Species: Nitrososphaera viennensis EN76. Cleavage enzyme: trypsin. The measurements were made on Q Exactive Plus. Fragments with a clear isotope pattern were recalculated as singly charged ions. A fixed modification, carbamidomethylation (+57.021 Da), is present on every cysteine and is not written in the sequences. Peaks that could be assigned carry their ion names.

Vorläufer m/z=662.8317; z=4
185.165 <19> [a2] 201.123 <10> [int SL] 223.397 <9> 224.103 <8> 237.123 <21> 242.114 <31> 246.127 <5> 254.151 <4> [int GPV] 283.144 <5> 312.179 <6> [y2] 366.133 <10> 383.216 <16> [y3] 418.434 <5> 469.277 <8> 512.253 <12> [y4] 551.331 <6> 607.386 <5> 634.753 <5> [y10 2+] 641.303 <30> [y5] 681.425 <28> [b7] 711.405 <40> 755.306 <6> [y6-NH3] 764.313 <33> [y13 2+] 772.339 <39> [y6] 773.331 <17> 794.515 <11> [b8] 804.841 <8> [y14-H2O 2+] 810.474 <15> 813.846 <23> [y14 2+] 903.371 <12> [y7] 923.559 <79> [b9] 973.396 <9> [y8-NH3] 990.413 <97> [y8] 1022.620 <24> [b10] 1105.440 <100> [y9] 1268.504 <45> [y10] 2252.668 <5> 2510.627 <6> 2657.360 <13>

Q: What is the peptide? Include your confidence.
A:
* IVKGPVSLEVVGTTYDSMMEEAHR (confident, 99%)

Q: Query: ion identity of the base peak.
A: Peak m/z 1105.440 -> y9: the last 9 residues (DSMMEEAHR), charge 1+.

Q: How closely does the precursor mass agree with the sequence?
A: With a calculated m/z of 662.8319, the error comes to -0.3 ppm.

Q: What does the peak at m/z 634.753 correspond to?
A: mz=634.753; ion=y10 2+; description=the last 10 residues (YDSMMEEAHR), charge 2+